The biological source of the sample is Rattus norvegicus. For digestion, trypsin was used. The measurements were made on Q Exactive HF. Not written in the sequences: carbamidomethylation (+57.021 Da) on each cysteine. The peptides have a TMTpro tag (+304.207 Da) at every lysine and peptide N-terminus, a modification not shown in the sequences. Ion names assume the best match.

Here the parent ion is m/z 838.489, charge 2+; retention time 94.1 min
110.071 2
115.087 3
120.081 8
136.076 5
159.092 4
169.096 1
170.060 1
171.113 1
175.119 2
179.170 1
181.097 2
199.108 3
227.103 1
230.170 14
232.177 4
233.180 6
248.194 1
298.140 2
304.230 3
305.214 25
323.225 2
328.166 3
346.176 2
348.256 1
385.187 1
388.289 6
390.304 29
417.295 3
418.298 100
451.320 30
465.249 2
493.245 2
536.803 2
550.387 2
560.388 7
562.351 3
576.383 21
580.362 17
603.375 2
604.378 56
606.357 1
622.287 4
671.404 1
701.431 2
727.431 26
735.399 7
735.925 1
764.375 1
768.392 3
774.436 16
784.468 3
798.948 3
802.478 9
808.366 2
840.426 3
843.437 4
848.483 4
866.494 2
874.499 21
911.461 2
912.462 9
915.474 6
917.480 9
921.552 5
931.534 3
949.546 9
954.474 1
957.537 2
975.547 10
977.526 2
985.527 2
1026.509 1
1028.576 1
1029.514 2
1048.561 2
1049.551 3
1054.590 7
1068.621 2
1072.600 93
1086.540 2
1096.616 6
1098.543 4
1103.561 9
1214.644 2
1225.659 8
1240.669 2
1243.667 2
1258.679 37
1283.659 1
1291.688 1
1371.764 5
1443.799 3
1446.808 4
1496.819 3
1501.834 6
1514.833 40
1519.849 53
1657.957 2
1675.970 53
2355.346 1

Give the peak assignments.
451.320: y1 +K | 580.362: y2 +E | 727.431: y3 +F | 874.499: y4 +F | 975.547: y5 +T | 1072.600: y6 +P | 536.803: y6++ | 1258.679: y7 +W | 418.298: b1 +L | 604.378: b2 +W | 701.431: b3 +P | 802.478: b4 +T | 949.546: b5 +F | 1096.616: b6 +F | 1225.659: b7 +E | 562.351: y2-H2O | 957.537: y5-H2O | 1054.590: y6-H2O | 1240.669: y7-H2O | 784.468: b4-H2O | 931.534: b5-H2O | 390.304: a1 | 576.383: a2 | 921.552: a5 | 1068.621: a6 | 1675.970: p | 171.113: internal-PT-CO | 181.097: internal-PT-H2O | 199.108: internal-PT | 328.166: internal-PTF-H2O | 346.176: internal-PTF | 385.187: internal-WPT | 493.245: internal-PTFF | 622.287: internal-PTFFE | 120.081: F immonium | 159.092: W immonium | 305.214: intact tag

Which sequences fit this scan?
LWPTFFEK
Probability: 0.99